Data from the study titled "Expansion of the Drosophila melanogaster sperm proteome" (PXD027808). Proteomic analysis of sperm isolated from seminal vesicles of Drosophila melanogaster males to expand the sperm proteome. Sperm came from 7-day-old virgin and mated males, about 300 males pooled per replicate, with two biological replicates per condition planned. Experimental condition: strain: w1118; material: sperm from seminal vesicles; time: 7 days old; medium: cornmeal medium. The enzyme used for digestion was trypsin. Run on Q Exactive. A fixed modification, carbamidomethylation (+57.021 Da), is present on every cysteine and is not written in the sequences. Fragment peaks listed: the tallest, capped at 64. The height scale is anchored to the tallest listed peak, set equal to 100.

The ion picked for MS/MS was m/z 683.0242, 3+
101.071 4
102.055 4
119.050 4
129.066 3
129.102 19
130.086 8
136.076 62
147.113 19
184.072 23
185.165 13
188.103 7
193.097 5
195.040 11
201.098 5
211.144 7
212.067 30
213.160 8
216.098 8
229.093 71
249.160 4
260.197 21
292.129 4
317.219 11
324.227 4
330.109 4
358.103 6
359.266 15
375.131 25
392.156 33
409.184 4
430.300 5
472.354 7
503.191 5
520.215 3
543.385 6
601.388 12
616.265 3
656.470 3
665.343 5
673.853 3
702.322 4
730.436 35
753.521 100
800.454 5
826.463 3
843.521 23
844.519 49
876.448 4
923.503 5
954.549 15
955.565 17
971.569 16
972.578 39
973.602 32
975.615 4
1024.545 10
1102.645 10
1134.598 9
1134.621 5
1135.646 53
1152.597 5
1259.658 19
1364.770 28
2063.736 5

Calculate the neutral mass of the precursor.
2046.051 Da, i.e. (m/z − 1.00728) × 3.

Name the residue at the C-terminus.
Lysine, i.e. K.

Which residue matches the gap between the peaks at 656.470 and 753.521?
For a gap of 97.051, the match is proline (P), with residue mass 97.053.

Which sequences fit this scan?
NTM[Oxidation]KPNNEEGYPLLLGLK [99%]

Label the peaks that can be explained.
{"Imm-E": 102.06, "y1-H2O": 129.10, "y1-NH3": 130.09, "Imm-Y": 136.08, "y1": 147.11, "a2": 188.10, "b2": 216.10, "y2": 260.20, "y3": 317.22, "int. PLL": 324.23, "y4": 430.30, "y5": 543.39, "y6": 656.47, "b6": 702.32, "y7": 753.52, "y9": 973.60, "y10": 1102.65}
Probably mixed in: NNYQIEELVLK, 2+, precursor 681.87. Ions: b2 229.09, y3 359.27, b3 392.16, b4 520.22, y5 601.39, y6 730.44, y7 843.52